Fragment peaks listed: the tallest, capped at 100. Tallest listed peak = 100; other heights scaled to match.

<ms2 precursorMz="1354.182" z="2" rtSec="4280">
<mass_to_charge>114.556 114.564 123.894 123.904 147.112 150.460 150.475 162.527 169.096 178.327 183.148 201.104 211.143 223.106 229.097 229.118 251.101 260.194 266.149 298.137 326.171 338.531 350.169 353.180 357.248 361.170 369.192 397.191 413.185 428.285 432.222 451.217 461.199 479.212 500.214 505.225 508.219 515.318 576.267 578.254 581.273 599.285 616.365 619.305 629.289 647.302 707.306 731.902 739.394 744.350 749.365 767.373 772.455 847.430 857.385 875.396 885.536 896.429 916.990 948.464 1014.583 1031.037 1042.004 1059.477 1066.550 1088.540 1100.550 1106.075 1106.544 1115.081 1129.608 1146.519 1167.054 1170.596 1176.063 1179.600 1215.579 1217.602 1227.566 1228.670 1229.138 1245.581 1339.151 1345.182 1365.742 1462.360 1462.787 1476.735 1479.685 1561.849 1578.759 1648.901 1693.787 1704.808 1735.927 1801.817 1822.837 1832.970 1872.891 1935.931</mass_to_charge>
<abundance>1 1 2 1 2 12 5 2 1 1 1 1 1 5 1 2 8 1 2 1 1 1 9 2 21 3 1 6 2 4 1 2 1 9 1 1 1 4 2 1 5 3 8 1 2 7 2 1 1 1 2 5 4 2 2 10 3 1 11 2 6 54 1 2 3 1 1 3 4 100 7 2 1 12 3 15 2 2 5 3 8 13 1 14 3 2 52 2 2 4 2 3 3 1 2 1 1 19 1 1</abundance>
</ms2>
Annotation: 147.112 y(1) | 169.096 int. PA | 183.148 int. PL-CO | 211.143 int. PL | 223.106 a(2) | 229.118 int. VE | 251.101 b(2) | 260.194 y(2) | 266.149 int. PAP | 298.137 int. EPA | 326.171 int. VEP | 350.169 b(3) | 357.248 y(3) | 397.191 int. PAPM | 413.185 int. PMPS | 428.285 y(4) | 451.217 a(4) | 461.199 b(4)-H2O | 479.212 b(4) | 500.214 int. PMPSS | 515.318 y(5) | 576.267 b(5) | 578.254 int. PHVDE | 581.273 int. PAPMPS | 599.285 int. PMPSSV | 616.365 y(6) | 619.305 a(6) | 629.289 b(6)-H2O | 647.302 b(6) | 731.902 y(14)²⁺ | 744.350 b(7) | 772.455 y(8) | 857.385 b(8)-H2O | 875.396 b(8) | 885.536 y(9) | 916.990 y(18)²⁺ | 1014.583 y(10) | 1031.037 y(20)²⁺ | 1059.477 b(10) | 1066.550 y(21)²⁺ | 1106.075 y(22)-H2O²⁺ | 1115.081 y(22)²⁺ | 1129.608 y(11) | 1146.519 b(11) | 1167.054 b(23)-H2O²⁺ | 1170.596 y(23)-H2O²⁺ | 1176.063 b(23)²⁺ | 1179.600 y(23)²⁺ | 1215.579 b(24)-H2O²⁺ | 1227.566 b(12)-H2O | 1228.670 y(12) | 1229.138 y(24)²⁺ | 1245.581 b(12) | 1345.182 precursor-H2O²⁺ | 1365.742 y(13) | 1462.787 y(14) | 1479.685 b(14) | 1561.849 y(15) | 1578.759 b(15) | 1648.901 y(16) | 1693.787 b(16) | 1735.927 y(17) | 1822.837 b(17) | 1832.970 y(18) | 1935.931 b(18)
Match: SYVEPAPMPSSVPHVDELGVTSAPLK, probability 99%
Modifications: none; Molecular formula: C121H191N29O39S; Intensity explained: 87%; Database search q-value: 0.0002; Protein: NADH-ubiquinone oxidoreductase (AAT19DRAFT_15947, A0A061AH69); Location: 13-38; Organism: Rhodotorula toruloides; Order taken from the database: S1-Y2, G19-V20

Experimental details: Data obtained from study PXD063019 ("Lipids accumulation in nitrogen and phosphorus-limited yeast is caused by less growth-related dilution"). Organisms in this study: Yarrowia lipolytica and Rhodotorula toruloides. The sample: strain: IFO0880; material: cells; method: label-free data-dependent acquisition, Orbitrap Fusion Lumos. Enzymatic digestion was performed using trypsin. Fragmented by HCD.